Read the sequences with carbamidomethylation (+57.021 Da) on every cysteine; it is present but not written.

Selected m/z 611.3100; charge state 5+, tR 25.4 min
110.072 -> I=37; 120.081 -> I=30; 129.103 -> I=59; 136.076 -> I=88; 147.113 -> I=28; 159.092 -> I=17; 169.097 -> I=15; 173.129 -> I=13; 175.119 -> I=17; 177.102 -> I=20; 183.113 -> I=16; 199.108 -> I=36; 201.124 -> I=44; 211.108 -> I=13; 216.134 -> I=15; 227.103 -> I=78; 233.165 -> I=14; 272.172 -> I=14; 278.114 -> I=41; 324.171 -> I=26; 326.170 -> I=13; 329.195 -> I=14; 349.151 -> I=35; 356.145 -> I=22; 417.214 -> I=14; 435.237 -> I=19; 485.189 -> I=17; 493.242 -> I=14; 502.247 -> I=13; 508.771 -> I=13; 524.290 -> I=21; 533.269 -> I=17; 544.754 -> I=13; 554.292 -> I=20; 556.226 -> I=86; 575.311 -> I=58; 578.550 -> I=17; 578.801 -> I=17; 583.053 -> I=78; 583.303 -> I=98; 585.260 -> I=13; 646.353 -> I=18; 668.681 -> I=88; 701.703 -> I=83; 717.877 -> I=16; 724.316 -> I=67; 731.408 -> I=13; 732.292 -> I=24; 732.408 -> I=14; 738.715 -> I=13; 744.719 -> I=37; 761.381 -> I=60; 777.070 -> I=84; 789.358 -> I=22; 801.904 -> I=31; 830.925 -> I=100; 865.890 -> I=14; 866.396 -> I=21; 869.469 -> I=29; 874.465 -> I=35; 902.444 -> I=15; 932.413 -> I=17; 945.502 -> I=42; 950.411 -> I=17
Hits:
#1 PEEEAPAPEVGASKPEGIDSRPETLHPGR: 0.90
Mods: none; Precursor error: +7.8 ppm; Matched intensity: 43%; Source protein: Vitronectin (VTN, P04004); Protein positions: 118-146; Stretches of unproven order: P1-E2, P6-A7, G11-K14, P15-E16, G17-D19, S20-H26, P27-G28
Peak identities:
ion	m/z
imm(H)	110.07
internal AP	169.10
y1+	175.12
a2+	199.11
internal SK	216.13
b2+	227.10
internal PEV	326.17
y3+	329.20
b3+	356.15
b4+	485.19
b5+	556.23
y10++	575.31
y19+++	668.68
y20+++	701.70
y13++	717.88
b7+	724.32
y21+++	744.72
y22+++	777.07
y15++	830.93
b9+	950.41

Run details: The sample originates from Homo sapiens. Sample details: material: blood plasma. Enzyme: trypsin. The data were collected using HCD fragmentation.